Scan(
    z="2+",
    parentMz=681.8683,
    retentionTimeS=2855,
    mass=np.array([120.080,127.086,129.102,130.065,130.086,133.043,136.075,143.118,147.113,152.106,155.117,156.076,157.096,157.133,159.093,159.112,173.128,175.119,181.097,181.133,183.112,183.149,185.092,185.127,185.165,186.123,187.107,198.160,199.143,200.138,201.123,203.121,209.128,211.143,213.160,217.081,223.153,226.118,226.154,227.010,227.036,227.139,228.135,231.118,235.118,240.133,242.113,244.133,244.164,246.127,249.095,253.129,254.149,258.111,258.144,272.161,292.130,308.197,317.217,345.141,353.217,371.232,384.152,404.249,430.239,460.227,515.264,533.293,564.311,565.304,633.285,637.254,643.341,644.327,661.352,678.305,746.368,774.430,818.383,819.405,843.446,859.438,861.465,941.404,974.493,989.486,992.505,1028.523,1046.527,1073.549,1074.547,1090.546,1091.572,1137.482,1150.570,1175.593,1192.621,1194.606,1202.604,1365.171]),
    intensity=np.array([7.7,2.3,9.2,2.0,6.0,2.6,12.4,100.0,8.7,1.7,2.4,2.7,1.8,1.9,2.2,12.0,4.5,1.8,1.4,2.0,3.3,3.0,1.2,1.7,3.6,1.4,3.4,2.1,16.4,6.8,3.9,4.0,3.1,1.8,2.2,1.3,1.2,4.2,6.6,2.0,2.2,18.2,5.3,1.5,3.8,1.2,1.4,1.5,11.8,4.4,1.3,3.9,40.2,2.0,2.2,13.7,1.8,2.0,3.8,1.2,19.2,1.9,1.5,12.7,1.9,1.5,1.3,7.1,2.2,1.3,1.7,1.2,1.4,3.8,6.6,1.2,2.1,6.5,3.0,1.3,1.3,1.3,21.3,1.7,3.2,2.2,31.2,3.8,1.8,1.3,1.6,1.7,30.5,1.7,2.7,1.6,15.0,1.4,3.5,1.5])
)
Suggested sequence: (cam)-LTVMSLQESGLK - medium, 80%; or anything else - very low, 20%
Peaks accounted for: a1 = 143.118; b2-H2O = 254.149; y9 = 992.505; y10 = 1091.572; y8 = 861.465; b3-H2O = 353.217; y11 = 1192.621; b2 = 272.161; y4 = 404.249; a2 = 244.164; y1-H2O = 129.102; y1 = 147.113; y5 = 533.293; y6 = 661.352; y7 = 774.430; y1-NH3 = 130.086; int(TV-CO) = 173.128; int(VM-CO) = 203.121; int(TV) = 201.123; y6-NH3 = 644.327; y3 = 317.217; int(TV-H2O) = 183.112; y9-H2O = 974.493; int(SGL) = 258.144; b3 = 371.232; b9 = 1046.527; y10-NH3 = 1074.547; y11-NH3 = 1175.593; int(VM) = 231.118; y6-H2O = 643.341; y8-H2O = 843.446; int(ES) = 217.081; int(SGL-H2O) = 240.133; int(QES) = 345.141

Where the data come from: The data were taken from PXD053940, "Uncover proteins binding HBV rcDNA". Sample source (organism): Homo sapiens. Conditions of this sample: strain: HepG2-NTCP-K7; material: cell extract; time: 5 min; extract: streptavidin bead pull-down, urea elution. The digest was prepared with trypsin. These are HCD spectra acquired on Orbitrap Exploris 480.